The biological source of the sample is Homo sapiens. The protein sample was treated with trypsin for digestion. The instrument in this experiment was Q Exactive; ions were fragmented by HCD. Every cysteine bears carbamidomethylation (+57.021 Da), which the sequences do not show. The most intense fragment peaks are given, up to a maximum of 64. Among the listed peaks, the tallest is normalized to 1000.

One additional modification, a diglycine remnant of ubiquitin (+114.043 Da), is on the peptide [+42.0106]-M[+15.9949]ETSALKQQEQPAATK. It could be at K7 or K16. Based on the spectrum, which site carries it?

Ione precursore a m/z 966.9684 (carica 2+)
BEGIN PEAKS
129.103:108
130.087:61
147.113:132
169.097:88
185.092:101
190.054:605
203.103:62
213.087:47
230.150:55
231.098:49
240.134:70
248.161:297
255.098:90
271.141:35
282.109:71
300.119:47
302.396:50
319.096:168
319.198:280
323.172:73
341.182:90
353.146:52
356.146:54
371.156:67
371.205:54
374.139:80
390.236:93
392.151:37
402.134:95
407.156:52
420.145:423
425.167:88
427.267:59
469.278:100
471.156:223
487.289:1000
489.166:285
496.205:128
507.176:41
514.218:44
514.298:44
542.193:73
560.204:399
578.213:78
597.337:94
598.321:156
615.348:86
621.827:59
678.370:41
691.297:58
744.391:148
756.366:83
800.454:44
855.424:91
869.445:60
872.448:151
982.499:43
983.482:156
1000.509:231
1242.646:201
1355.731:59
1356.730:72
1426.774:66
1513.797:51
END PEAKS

site: K7 | peptide: [+42.0106]-M[+15.9949]ETSALK[+114.0429]QQEQPAATK. Judged by y(2)+ at 248.161, y(3)+ at 319.198 and y(5)+ at 487.289, the fit is to K7 and not to K16.

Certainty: firm
Labelled peaks: 129.103: y(1)-H2O+; 130.087: y(1)-NH3+; 147.113: y(1)+; 169.097: int(PA); 190.054: b(1)+; 203.103: int(ET-CO); 213.087: int(ET-H2O); 230.150: y(2)-H2O+; 231.098: int(ET); 240.134: int(PAA); 248.161: y(2)+; 255.098: b(2)-CH4SO+; 319.096: b(2)+; 319.198: y(3)+; 341.182: int(PAAT); 356.146: b(3)-CH4SO+; 371.205: int(K[+114.0429]Q); 390.236: y(4)+; 392.151: a(3)+; 402.134: b(3)-H2O+; 420.145: b(3)+; 427.267: int(ALK[+114.0429]); 469.278: y(5)-H2O+; 487.289: y(5)+; 489.166: b(4)-H2O+; 507.176: b(4)+; 514.218: b(5)-CH4SO+; 514.298: int(SALK[+114.0429]); 560.204: b(5)-H2O+; 578.213: b(5)+; 597.337: y(6)-H2O+; 598.321: y(6)-NH3+; 615.348: y(6)+; 621.827: y(10)++; 678.370: y(11)++; 691.297: b(6)+; 744.391: y(7)+; 855.424: y(8)-NH3+; 872.448: y(8)+; 982.499: y(9)-H2O+; 983.482: y(9)-NH3+; 1000.509: y(9)+; 1242.646: y(10)+; 1355.731: y(11)+; 1356.730: y(11)+ iso1; 1426.774: y(12)+; 1513.797: y(13)+